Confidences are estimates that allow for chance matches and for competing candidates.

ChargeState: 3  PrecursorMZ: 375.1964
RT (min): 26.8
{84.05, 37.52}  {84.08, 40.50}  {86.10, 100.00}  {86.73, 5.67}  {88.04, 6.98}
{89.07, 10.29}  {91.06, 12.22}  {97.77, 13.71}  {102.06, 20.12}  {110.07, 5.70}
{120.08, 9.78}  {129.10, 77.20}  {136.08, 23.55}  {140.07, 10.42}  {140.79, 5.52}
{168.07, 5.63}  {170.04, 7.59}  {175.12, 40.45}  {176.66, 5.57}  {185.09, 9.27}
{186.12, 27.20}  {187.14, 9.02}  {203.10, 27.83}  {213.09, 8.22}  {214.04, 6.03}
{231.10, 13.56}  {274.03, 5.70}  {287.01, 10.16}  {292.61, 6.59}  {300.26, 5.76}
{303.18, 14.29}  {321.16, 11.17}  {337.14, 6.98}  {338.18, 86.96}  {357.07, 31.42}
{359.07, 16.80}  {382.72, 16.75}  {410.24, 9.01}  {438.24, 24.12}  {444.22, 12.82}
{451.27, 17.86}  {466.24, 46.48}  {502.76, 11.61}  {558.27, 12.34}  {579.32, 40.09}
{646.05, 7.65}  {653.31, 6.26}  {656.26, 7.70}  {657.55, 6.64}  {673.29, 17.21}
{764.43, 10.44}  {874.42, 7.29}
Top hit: TEEGKIYQR
Est. probability: 99%
Modified residues: none; Precursor mass error: +0.4 ppm; Cleavages seen: 6 of 8; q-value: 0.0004; Stretches of unproven order: T1-E2, G4-K5
Peak annotations:
mz,ion
175.12,y1
303.18,y2
466.24,y3
579.32,y4
764.43,y6
382.72,y6^2
231.10,b2
438.24,y7-H2O^2
502.76,y8-H2O^2
213.09,b2-H2O
321.16,b6-NH3^2
203.10,a2
84.05,immonium E-H2O
84.08,immonium K-NH3
86.10,immonium L/I
102.06,immonium E
136.08,immonium Y

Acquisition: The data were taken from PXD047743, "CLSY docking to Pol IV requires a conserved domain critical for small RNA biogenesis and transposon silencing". Source organism: Arabidopsis thaliana. Recorded for this sample: material: flowers, immunoprecipitated. The protease used was trypsin. The experiment used Q Exactive as its mass spectrometer.